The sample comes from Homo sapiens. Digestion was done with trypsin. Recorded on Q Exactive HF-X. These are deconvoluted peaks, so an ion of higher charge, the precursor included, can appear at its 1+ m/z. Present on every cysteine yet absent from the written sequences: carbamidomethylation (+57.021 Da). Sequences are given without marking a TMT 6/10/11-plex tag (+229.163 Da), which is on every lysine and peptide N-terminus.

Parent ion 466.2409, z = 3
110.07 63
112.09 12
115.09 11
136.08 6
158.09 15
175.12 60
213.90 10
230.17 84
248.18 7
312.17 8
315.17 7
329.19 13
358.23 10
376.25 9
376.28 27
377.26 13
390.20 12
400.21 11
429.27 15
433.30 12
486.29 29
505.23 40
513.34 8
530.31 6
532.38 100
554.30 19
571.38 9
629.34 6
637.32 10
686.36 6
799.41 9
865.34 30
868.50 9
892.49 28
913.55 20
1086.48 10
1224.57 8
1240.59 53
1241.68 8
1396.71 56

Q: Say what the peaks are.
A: 112.09 [imm(R-NH3)], 158.09 [y1-NH3+], 175.12 [y1+], 230.17 [cleaved tag], 390.20 [b1+], 505.23 [b2+], 532.38 [y2+], 865.34 [b5+], 892.49 [y5+], 1396.71 [precursor+]

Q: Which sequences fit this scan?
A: CDMNDKR
Confidence: good

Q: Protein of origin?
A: Ras-related protein Rab-8B (RAB8B, Q92930), residues 123 to 129.

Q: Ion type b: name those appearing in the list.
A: b1, b2 and b5.

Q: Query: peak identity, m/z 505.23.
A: m/z 505.23: b2+, the first 2 residues (CD), charge 1+.

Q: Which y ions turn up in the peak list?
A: y1, y2 and y5.